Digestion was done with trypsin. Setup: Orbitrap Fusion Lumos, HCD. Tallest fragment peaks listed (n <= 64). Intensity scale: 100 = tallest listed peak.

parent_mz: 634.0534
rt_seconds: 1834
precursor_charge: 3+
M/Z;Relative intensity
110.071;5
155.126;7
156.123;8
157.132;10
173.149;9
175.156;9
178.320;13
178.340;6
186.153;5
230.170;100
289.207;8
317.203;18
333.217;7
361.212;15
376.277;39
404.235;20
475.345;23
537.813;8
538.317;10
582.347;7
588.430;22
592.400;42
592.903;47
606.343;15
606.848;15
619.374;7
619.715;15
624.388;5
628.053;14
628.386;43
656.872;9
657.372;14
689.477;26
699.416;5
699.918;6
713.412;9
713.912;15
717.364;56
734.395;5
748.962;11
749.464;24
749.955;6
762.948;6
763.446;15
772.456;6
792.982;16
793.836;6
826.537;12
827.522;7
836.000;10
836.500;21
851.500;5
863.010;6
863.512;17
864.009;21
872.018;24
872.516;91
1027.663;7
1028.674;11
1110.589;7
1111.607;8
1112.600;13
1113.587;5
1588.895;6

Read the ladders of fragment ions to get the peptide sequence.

In neutral form, the 3+ precursor at m/z 634.0534 has a mass of 1899.138 Da.

In the y series, reading runs from the C-terminus and begins at water plus a proton (19.018):
y1 376.277: +357.259 = K(+229.16)
y2 475.345: +99.068 = V
y3 588.430: +113.085 = L/I
y4 689.477: +101.047 = T
y5 826.537: +137.060 = H
From the last y ion to the whole peptide (MH+): 1073.61 = unidentified residues

Stepping through the b ions from the N-terminus, beginning from a proton (1.007):
b1 317.203: +316.196 = S with the terminal +229.16
b2 404.235: +87.032 = S
b? 717.364: +313.129 = unidentified residues

Across the two ladders, b 717.364 to the complement of y 826.537: 357.25 = K(+229.16)

Sequence with mass gaps: [+229.1629]-SS[gap 313.129]K[+229.1629]HTLVK[+229.1629]. Any L could be I.

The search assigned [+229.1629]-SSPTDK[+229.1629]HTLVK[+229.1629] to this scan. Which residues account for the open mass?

PTD weighs 313.127, for the gap of 313.129.
Total: 1899.140 Da calculated, 1899.138 Da from the precursor.

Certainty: 0.99
Marked peaks:
376.277,y1
475.345,y2
588.430,y3
689.477,y4
826.537,y5
592.400,y6²⁺
748.962,y9²⁺
317.203,b1
404.235,b2
717.364,b5
537.813,b6²⁺
606.343,b7²⁺
656.872,b8²⁺
713.412,b9²⁺
762.948,b10²⁺
289.207,a1
628.053,precursor-H2O³⁺
628.386,precursor-NH3³⁺
110.071,immonium H
230.170,cleaved tag
538.317,b6²⁺ M+1
592.903,y6²⁺ M+1
606.848,b7²⁺ M+1
657.372,b8²⁺ M+1
713.912,b9²⁺ M+1